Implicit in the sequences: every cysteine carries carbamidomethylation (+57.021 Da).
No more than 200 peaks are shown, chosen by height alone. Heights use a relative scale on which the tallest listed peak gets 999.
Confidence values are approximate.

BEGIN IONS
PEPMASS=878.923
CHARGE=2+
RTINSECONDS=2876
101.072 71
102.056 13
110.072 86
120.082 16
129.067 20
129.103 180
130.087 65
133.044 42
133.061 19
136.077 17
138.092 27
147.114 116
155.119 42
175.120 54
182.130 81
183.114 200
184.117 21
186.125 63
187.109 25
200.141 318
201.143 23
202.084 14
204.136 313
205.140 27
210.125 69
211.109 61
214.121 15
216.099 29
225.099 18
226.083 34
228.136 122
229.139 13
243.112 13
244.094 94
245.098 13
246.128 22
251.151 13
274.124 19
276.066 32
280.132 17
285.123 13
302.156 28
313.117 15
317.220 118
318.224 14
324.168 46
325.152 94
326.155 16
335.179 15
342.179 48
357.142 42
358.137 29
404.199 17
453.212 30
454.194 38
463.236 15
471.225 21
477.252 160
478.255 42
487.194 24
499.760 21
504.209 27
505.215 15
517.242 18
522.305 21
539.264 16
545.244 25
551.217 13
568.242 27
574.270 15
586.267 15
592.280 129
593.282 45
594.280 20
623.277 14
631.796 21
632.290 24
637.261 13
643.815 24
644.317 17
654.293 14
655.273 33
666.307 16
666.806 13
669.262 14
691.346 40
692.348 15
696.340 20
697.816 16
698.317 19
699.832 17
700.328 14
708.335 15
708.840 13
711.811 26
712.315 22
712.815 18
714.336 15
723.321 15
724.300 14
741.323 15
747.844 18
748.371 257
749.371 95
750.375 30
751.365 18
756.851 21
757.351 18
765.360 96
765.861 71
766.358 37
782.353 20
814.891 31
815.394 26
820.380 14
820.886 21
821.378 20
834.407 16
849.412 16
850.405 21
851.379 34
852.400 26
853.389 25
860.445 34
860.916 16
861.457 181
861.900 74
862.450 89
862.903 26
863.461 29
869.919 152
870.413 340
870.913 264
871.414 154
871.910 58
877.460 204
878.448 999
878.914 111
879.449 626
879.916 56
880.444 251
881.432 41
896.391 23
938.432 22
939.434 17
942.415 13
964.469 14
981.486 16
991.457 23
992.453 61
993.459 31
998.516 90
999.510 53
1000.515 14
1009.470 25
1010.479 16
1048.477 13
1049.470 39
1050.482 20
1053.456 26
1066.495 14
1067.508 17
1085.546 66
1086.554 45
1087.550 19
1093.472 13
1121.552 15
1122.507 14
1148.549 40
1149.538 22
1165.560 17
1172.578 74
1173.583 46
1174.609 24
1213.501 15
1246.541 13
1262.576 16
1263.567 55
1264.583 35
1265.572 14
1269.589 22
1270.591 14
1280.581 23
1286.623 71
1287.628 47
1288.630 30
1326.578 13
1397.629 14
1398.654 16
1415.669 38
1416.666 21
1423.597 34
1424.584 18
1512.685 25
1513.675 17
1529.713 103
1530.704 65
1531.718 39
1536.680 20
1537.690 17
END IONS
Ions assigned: p-17(2+) at 870.413, a2 at 200.141, y2 at 204.136, p-17(2+) M+1 at 870.913, y7 at 748.371, y8 at 861.457, y1-18 at 129.103, y4 at 477.252, p-17(2+) M+2 at 871.414, p-18(2+) at 869.919, y5 at 592.280, b2 at 228.136, y3 at 317.220, y1 at 147.114, y14 at 1529.713, y14(2+) at 765.360, y7 M+1 at 749.371, internal NE at 244.094, b3-17 at 325.152, y9 at 998.516, immonium H at 110.072, y11 at 1172.578, y12 at 1286.623, y14(2+) M+1 at 765.861, a1 at 101.072, b2-18 at 210.125, y10 at 1085.546, y1-17 at 130.087, y14 M+1 at 1530.704, y2-18 at 186.125, b9-17 at 992.453, b2-17 at 211.109, p-17(2+) M+3 at 871.910, b12-17 at 1263.567, y9 M+1 at 999.510, b3 at 342.179, y12 M+1 at 1287.628, b3-18 at 324.168, y11 M+1 at 1173.583, y5 M+1 at 593.282, y10 M+1 at 1086.554, immonium C(cam) at 133.044, y4 M+1 at 478.255, y6 at 691.346, b11-17 at 1148.549, b10-17 at 1049.470, y14 M+2 at 1531.718, y13 at 1415.669, b4-17 at 454.194, y14(2+) M+2 at 766.358, internal NE-18 at 226.083, b13-17 at 1423.597, b6-17 at 655.273, internal DC at 276.066, b9-17 M+1 at 993.459, y15(2+) at 814.891, y7 M+2 at 750.375, y12 M+2 at 1288.630, b4-18 at 453.212, internal NE-28 at 216.099, internal NEN at 358.137, y2 M+1 at 205.140, b5-17 at 568.242, y15(2+) M+1 at 815.394, b13-18(2+) at 711.811, b9 at 1009.470, y14-17 at 1512.685, y2-17 at 187.109, b12-17(2+) at 632.290, y12(2+) at 643.815, b8 at 896.391, b9-18 at 991.457, a2 M+1 at 201.143, b13-18(2+) M+1 at 712.315, internal CL-28 at 246.128, y12-17 at 1269.589, y13 M+1 at 1416.666, y14-17(2+) at 756.851, y9(2+) at 499.760, b4 at 471.225, b12-18(2+) at 631.796, y5 M+2 at 594.280, b10-17 M+1 at 1050.482, b14-17 at 1536.680, internal CL at 274.124, y10 M+2 at 1087.550, b13-18(2+) M+2 at 712.815, y14-17(2+) M+1 at 757.351, internal SH at 225.099, b11 at 1165.560, b14-17 M+1 at 1537.690, y12(2+) M+1 at 644.317, b12-18 at 1262.576, b9 M+1 at 1010.479, b3-17 M+1 at 326.155, y9-17 at 981.486, y6 M+1 at 692.348, y13(2+) at 708.335, b7-18 at 741.323, internal VN at 214.121, y5-18 at 574.270, b6-18 at 654.293, b10 at 1066.495, internal NS at 202.084, y3 M+1 at 318.224, y9 M+2 at 1000.515, y12-17 M+1 at 1270.591, internal NE M+1 at 245.098, y13(2+) M+1 at 708.840, immonium E at 102.056, b2 M+1 at 229.139, internal HL at 251.151
Sequences that fit:
1. QVNENSSHLGVDCLGK 99%
Modified residues: only the fixed ones
Monoisotopic mass: 1755.8210 Da
Cleavages seen: 15 of 15
Source protein: T-complex protein 1 subunit epsilon (CCT5, Q59Z12)
Neutral mass: 1755.831 Da

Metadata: The material is from Candida albicans. Sample details: material: isolated mitochondria; extract: FASP trypsin digest. The proteins were cleaved with trypsin. Recorded with HCD fragmentation (instrument: LTQ Orbitrap Elite).